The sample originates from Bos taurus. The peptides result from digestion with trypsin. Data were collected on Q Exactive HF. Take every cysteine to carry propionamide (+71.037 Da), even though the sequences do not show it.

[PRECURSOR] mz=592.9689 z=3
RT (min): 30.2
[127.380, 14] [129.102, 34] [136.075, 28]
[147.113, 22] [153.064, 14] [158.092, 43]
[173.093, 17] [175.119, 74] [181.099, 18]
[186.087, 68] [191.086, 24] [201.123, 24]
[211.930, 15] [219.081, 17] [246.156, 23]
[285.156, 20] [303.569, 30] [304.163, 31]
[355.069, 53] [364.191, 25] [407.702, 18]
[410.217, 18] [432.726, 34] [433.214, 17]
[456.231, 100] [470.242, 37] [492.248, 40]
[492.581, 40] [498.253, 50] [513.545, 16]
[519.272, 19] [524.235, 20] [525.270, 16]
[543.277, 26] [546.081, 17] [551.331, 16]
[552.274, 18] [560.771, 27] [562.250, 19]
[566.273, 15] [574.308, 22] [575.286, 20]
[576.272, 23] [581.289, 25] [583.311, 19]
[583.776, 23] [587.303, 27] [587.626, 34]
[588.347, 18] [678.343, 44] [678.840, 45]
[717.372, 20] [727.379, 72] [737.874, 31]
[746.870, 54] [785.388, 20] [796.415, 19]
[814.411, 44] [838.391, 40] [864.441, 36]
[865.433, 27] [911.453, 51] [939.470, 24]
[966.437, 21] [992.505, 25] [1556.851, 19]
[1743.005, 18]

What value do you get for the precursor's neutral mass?
1775.885 Da [(m/z − 1.00728) × 3].

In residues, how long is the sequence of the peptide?
16 amino acid residues.

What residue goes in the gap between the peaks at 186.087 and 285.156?
Observed difference: 99.069. Matching residue: valine (V). Residue mass: 99.068.

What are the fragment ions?
136.075 (imm Y), 158.092 (a2), 175.119 (y1), 186.087 (b2), 246.156 (y2), 285.156 (b3), 364.191 (y7(2+)), 432.726 (y8(2+)), 492.248 (TYVQ internal), 498.253 (y13(3+)), 587.303 (prec-NH3(3+)), 678.343 (y12(2+)), 678.840 (y12(2+) 13C), 727.379 (y7), 737.874 (y13-H2O(2+)), 746.870 (y13(2+)), 785.388 (b7), 796.415 (y14(2+)), 864.441 (y8), 992.505 (y9)

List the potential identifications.
1) NAVHTYVQHGSHLSAR 0.98